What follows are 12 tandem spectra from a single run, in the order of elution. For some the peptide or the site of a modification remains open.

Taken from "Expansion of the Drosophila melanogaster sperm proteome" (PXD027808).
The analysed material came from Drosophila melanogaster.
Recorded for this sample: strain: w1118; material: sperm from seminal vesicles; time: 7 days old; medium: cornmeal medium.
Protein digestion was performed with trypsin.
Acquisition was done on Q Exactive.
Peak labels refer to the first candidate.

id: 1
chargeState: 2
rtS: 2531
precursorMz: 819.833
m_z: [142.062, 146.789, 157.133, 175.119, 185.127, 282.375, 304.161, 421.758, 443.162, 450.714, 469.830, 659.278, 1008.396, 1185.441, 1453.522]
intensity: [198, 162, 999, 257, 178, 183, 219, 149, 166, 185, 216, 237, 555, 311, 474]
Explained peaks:
175.119 → y1+ +R
304.161 → y2+ +E
1008.396 → y8+
1453.522 → y12+
185.127 → b2+ +AI
157.133 → a2+
Leading candidate: AISNEDEMEDAEER isolated at M+1 (confidence 85%)
Backbone bonds with an ion: 4 of 13

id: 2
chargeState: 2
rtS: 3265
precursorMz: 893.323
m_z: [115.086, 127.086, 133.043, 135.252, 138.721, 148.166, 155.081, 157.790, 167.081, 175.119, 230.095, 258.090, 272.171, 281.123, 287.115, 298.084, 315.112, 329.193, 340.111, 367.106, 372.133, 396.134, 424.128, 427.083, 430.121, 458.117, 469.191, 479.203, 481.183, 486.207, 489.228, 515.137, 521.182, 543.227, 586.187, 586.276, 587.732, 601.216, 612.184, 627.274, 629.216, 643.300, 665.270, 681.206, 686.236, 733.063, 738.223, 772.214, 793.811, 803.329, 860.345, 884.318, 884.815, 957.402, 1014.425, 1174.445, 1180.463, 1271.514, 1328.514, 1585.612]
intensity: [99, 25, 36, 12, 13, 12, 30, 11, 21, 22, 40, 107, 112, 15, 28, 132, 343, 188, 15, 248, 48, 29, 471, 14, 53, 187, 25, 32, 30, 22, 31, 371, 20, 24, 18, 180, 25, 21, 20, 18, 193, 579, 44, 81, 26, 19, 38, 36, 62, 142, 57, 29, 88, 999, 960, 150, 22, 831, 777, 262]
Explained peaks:
175.119 → y1+ +R
272.171 → y2+ +P
329.193 → y3+ +G
489.228 → y4+ +C[Carbamidomethyl]
586.276 → y5+ +P
643.300 → y6+ +G
803.329 → y7+ +C[Carbamidomethyl]
860.345 → y8+ +G
957.402 → y9+ +P
479.203 → y9++
1014.425 → y10+ +G
1174.445 → y11+ +C[Carbamidomethyl]
587.732 → y11++
1271.514 → y12+ +P
1328.514 → y13+ +G
1585.612 → y15+ +PC[Carbamidomethyl]
298.084 → b3+ +C[Pyro-carbamidomethyl]GP
458.117 → b4+ +C[Carbamidomethyl]
515.137 → b5+ +G
612.184 → b6+ +P
772.214 → b7+ +C[Carbamidomethyl]
430.121 → a4+
884.318 → prec-H2O++
884.815 → prec-NH3++
127.086 → internal-GP-CO
155.081 → internal-GP
230.095 → internal-PC[Carbamidomethyl]-CO
258.090 → internal-PC[Carbamidomethyl]
315.112 → internal-GPC[Carbamidomethyl]
372.133 → internal-GPC[Carbamidomethyl]G
629.216 → internal-PC[Carbamidomethyl]GPC[Carbamidomethyl]G
133.043 → imm. C(cam)
Leading candidate: C[Pyro-carbamidomethyl]GPC[Carbamidomethyl]GPC[Carbamidomethyl]GPGC[Carbamidomethyl]GPC[Carbamidomethyl]GPR (confidence 75%)

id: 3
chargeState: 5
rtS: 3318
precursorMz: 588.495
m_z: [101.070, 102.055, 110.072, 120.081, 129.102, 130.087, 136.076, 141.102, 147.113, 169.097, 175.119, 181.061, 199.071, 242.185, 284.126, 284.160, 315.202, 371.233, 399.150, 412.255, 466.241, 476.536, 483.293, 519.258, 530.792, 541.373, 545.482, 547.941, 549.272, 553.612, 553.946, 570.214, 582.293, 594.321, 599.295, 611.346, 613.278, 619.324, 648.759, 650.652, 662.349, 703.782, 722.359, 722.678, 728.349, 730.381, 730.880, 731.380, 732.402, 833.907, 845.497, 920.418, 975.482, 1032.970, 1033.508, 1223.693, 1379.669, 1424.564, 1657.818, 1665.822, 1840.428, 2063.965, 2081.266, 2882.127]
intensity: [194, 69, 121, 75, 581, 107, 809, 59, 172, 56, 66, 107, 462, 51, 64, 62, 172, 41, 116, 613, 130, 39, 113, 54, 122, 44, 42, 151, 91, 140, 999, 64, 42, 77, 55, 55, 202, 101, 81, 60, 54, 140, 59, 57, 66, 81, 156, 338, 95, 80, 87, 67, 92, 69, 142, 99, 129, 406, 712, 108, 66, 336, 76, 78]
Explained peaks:
147.113 → y1+ +K
315.202 → y3+ +PA
412.255 → y4+ +P
483.293 → y5+ +A
611.346 → y6+ +Q
242.185 → b2+ +LK
371.233 → b3+ +E
129.102 → y1-H2O+
130.087 → y1-NH3+
594.321 → y6-NH3+
284.126 → internal-PGE
399.150 → internal-DPGE
101.070 → imm. Q
102.055 → imm. E
110.072 → imm. H
120.081 → imm. F
136.076 → imm. Y
Leading candidate: LKEPHGEELPSKGFDPGEDTYQAPPAK isolated at M+1 (confidence 90%)
Backbone bonds with an ion: 7 of 26

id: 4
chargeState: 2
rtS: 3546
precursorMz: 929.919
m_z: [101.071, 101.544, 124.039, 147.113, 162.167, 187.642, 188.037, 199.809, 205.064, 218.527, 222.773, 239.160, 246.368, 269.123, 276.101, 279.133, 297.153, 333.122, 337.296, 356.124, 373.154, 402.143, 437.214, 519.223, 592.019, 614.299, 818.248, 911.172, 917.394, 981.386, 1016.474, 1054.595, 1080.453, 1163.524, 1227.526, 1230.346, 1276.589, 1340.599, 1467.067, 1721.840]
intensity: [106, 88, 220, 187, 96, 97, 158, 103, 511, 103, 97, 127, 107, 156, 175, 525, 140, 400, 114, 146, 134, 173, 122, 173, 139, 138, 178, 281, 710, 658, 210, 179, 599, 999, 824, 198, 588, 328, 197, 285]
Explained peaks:
147.113 → y1+ +K
981.386 → y8+
1080.453 → y9+ +V
1227.526 → y10+ +F
1340.599 → y11+ +L
205.064 → b2+ +GM[Oxidation]
333.122 → b3+ +Q
519.223 → b5+ +SV
269.123 → b3-CH4SO+
402.143 → b4-H2O+
614.299 → b6-H2O+
101.071 → imm. Q
Leading candidate: GM[Oxidation]QSVLFVDDM[Dioxidation]NMPVK (confidence 20%); or GM[Oxidation]QSVLFVDDMNM[Dioxidation]PVK (confidence 20%)

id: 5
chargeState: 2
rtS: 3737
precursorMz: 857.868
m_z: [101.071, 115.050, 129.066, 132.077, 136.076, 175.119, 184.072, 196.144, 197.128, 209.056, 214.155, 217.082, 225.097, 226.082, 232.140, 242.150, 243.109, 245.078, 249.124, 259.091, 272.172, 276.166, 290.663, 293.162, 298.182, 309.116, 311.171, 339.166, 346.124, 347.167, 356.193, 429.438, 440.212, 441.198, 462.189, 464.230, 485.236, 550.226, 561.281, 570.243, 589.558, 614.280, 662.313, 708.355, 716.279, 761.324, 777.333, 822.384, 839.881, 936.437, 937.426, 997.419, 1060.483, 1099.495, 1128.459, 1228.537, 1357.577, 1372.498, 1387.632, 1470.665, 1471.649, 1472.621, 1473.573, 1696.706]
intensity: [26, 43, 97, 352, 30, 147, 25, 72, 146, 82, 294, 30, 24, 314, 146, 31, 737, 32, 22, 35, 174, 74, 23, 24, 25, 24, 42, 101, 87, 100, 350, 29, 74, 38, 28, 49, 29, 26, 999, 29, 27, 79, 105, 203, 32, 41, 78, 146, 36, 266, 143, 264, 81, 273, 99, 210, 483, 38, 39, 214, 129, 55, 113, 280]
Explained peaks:
175.119 → y1+ +R
232.140 → y2+ +G
347.167 → y3+ +D
462.189 → y4+ +N[Deamidated]
662.313 → y6+ +LS
777.333 → y7+ +D
997.419 → y9+ +GY
1128.459 → y10+ +M
1473.573 → y13+ +TDE
242.150 → b2+ +QI
440.212 → b4-H2O+
441.198 → b4-NH3+
570.243 → b5-NH3+
101.071 → a1+
214.155 → a2+
136.076 → imm. Y
Leading candidate: QITDEMGYDLSN[Deamidated]DGR (confidence 98%)
Backbone bonds with an ion: 9 of 14

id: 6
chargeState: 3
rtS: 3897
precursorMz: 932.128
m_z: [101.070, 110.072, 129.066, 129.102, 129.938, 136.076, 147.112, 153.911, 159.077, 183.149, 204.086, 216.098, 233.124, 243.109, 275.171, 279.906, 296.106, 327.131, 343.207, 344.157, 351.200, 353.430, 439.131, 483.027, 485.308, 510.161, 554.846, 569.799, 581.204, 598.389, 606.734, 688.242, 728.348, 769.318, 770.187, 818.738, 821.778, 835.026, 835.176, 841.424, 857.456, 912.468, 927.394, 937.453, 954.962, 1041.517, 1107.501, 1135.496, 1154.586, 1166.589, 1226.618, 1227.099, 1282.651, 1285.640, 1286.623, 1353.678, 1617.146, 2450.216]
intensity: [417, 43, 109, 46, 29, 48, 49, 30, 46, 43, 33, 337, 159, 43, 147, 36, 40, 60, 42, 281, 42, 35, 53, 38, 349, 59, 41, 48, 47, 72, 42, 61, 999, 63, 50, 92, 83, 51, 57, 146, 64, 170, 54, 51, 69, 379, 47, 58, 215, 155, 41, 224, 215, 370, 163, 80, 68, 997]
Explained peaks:
147.112 → y1+ +K
275.171 → y3+ +AG
485.308 → y5+ +PI
598.389 → y6+ +I
1285.640 → y13+
954.962 → y19++
216.098 → b2+ +TN
344.157 → b3+ +Q
129.102 → y1-H2O+
327.131 → b3-NH3+
101.070 → imm. Q
110.072 → imm. H
Leading candidate: TNQPGLQFSTANHLPSEDGSDIPIAGK (confidence 90%)
Backbone bonds with an ion: 8 of 26

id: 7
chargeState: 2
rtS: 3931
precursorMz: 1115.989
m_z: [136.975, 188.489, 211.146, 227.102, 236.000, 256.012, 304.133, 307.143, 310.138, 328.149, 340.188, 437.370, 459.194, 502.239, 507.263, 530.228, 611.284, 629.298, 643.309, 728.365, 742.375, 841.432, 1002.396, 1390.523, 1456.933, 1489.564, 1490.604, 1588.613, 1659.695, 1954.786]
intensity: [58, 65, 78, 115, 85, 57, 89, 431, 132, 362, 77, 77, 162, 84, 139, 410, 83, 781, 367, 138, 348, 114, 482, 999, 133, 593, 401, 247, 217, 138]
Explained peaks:
307.143 → y2+ +C[Carbamidomethyl]K
507.263 → y4+ +SI
1002.396 → y8+
1390.523 → y12+
1489.564 → y13+ +V
1659.695 → y15+ +AV
211.146 → b2+ +IP
340.188 → b3+ +E
643.309 → b6+ +TMA
742.375 → b7+ +V
841.432 → b8+ +V
227.102 → internal-PE
304.133 → internal-TMA
310.138 → internal-PET-H2O
328.149 → internal-PET
530.228 → internal-PETMA
629.298 → internal-PETMAV
Leading candidate: IPETMAVVGSEN[Deamidated]GC[Carbamidomethyl]YDSIC[Carbamidomethyl]K (confidence 85%)
Backbone bonds with an ion: 9 of 19

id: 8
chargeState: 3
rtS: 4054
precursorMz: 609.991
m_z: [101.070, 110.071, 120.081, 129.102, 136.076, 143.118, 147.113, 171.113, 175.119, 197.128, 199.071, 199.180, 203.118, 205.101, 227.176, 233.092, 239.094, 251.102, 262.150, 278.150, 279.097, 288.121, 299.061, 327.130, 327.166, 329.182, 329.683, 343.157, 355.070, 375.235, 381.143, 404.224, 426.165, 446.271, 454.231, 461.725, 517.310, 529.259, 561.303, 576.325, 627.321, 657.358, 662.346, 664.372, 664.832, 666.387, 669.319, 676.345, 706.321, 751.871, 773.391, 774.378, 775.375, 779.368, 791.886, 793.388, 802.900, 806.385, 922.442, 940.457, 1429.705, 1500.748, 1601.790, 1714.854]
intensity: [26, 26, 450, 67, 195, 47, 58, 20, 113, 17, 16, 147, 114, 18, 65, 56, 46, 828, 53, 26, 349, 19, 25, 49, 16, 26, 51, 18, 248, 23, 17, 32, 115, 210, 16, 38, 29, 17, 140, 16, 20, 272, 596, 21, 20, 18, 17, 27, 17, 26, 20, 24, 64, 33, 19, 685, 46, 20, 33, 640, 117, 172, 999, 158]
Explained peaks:
175.119 → y1+ +R
404.224 → y3+ +QT
517.310 → y4+ +I
664.372 → y5+ +F
664.832 → y11++
1429.705 → y12+ +T
1500.748 → y13+ +A
1601.790 → y14+ +T
227.176 → b2+ +IL
199.180 → a2+
101.070 → imm. Q
120.081 → imm. F
Leading candidate: ILTATAINSEQFIQTR plus a sodium ion in place of a proton (+21.982 Da), site not determined (confidence 90%)

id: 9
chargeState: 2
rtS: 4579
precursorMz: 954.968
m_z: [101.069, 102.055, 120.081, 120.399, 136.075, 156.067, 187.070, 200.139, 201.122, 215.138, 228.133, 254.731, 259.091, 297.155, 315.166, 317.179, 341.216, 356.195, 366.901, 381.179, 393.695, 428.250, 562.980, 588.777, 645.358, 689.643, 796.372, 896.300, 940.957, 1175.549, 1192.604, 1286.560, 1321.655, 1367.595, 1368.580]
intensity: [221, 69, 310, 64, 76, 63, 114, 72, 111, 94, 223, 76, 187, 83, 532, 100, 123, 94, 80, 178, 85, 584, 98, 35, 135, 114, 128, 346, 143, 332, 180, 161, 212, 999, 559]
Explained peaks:
1367.595 → y12+
201.122 → b2+ +SL
315.166 → b3+ +N
428.250 → b4+ +L
297.155 → b3-H2O+
341.216 → internal-LNL
102.055 → imm. E
120.081 → imm. F
136.075 → imm. Y
Leading candidate: SLNLIPGDAPEFC[Carbamidomethyl]YSPK isolated at M+1 (confidence 75%)

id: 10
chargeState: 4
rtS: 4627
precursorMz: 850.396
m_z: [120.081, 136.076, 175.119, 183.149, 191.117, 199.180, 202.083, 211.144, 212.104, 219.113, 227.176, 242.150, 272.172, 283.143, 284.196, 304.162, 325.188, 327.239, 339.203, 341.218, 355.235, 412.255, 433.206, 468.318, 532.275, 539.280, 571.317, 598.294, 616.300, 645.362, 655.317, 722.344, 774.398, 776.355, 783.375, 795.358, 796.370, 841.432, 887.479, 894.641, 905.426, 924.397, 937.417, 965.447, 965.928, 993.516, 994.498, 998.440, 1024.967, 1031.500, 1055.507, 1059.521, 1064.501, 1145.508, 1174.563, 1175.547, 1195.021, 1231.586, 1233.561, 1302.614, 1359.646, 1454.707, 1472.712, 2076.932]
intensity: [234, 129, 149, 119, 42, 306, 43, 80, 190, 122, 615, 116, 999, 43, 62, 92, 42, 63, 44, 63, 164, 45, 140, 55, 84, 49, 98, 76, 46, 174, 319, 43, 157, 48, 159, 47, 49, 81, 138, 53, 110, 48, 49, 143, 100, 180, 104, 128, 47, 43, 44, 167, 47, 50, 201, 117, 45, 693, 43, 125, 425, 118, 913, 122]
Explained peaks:
175.119 → y1+ +R
272.172 → y2+ +P
598.294 → y5+ +PND
655.317 → y6+ +G
783.375 → y7+ +Q
993.516 → y9+ +PL
219.113 → b2+ +FA
2076.932 → b18+
1195.021 → b22-NH3++
191.117 → a2+
283.143 → internal-QGP
339.203 → internal-PLQ
120.081 → imm. F
Leading candidate: FAVGDIM[Dioxidation]LMHDHVNM[Oxidation]LGFAGNSPLQGPNDPR (confidence 15%); or FAVGDIM[Dioxidation]LM[Oxidation]HDHVNMLGFAGNSPLQGPNDPR (confidence 10%); or FAVGDIMLM[Dioxidation]HDHVNM[Oxidation]LGFAGNSPLQGPNDPR (confidence 10%)

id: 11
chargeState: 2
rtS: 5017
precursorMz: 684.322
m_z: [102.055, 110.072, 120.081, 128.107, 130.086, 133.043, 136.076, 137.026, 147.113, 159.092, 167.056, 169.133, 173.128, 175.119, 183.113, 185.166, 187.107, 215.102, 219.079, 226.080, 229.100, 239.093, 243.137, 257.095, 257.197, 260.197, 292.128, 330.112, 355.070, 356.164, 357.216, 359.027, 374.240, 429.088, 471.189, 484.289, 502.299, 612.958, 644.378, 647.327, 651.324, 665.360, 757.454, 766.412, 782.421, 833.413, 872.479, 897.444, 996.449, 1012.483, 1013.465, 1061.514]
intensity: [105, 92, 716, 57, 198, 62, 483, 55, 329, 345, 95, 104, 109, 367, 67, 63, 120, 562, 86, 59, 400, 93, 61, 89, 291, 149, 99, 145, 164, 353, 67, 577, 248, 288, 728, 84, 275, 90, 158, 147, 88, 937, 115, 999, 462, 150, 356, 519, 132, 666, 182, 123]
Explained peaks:
147.113 → y1+ +K
260.197 → y2+ +L
374.240 → y3+ +N
502.299 → y4+ +Q
665.360 → y5+ +Y
766.412 → y6+ +T
897.444 → y7+ +M
1012.483 → y8+ +D
257.095 → b2+ +C[Pyro-carbamidomethyl]I
356.164 → b3+ +V
471.189 → b4+ +D
130.086 → y1-NH3+
357.216 → y3-NH3+
484.289 → y4-H2O+
229.100 → a2+
187.107 → internal-VD-CO
215.102 → internal-VD
292.128 → internal-YQ
136.076 → imm. Y
Leading candidate: C[Pyro-carbamidomethyl]IVDMTYQNLK (confidence 75%)

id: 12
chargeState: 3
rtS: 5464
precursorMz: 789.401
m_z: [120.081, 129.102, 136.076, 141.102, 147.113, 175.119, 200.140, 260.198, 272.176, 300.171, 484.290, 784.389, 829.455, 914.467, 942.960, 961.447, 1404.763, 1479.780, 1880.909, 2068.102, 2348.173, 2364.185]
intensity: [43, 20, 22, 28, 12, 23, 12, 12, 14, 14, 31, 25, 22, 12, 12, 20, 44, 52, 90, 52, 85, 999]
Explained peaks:
175.119 → y1+ +R
961.447 → y7+
484.290 → b4+
1404.763 → b12+
914.467 → b15++ +FFE
120.081 → b2-NH3++
Leading candidate: RVIDERPPNVIDFFEEFSR isolated at M+1 (confidence 60%)